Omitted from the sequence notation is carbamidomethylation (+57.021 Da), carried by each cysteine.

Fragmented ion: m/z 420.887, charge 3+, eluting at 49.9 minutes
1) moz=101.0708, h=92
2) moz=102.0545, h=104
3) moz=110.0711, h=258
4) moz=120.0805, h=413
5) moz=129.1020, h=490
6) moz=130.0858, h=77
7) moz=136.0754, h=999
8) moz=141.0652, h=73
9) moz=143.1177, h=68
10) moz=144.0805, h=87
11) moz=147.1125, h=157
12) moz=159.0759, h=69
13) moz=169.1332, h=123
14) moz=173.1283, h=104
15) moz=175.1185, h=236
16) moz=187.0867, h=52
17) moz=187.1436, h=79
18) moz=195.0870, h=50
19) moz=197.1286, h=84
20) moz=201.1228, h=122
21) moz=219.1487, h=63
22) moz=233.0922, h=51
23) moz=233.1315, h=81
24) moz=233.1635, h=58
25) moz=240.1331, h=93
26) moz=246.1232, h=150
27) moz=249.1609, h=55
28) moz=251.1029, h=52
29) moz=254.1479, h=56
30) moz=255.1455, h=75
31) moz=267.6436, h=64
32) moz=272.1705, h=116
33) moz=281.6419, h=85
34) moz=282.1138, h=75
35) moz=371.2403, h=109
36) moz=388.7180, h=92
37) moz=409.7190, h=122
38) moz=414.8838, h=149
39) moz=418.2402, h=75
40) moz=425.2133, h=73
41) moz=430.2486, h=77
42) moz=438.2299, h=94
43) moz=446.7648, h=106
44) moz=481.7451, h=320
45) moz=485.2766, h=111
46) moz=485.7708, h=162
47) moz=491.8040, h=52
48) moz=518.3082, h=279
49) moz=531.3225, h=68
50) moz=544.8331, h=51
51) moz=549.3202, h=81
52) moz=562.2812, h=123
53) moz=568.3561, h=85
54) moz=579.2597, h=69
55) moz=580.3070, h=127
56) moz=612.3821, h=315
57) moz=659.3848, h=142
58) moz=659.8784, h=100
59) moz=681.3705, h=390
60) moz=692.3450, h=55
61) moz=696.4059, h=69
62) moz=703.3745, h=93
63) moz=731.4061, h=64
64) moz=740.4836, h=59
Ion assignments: y1+ +R at 175.12; y2+ +P at 272.17; y3+ +V at 371.24; y4+ +F at 518.31; y5+ +Y at 681.37; y6++ +H at 409.72; y7++ +G at 438.23; y8++ +S at 481.75; y2-NH3+ at 255.15; b5-H2O+ at 425.21; b6-H2O++ at 281.64; a1+ at 101.07; precursor-H2O+++ at 414.88; int(VP-CO) at 169.13; int(IS-CO) at 173.13; int(GH) at 195.09; int(VP) at 197.13; int(IS) at 201.12; H immonium at 110.07; F immonium at 120.08; Y immonium at 136.08
Interpretation: QGISGHYFVPR
Match confidence: near certain
Modifications: none
Elemental formula: C58H85N17O15
Calculated monoisotopic mass: 1259.6411 Da
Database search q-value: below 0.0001
Residues the ladder does not order: Q1-I3

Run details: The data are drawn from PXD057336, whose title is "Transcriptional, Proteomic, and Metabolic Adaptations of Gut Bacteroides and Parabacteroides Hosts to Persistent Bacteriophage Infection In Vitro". The digestion used trypsin. Spectra from Orbitrap Exploris 480, fragmentation method HCD.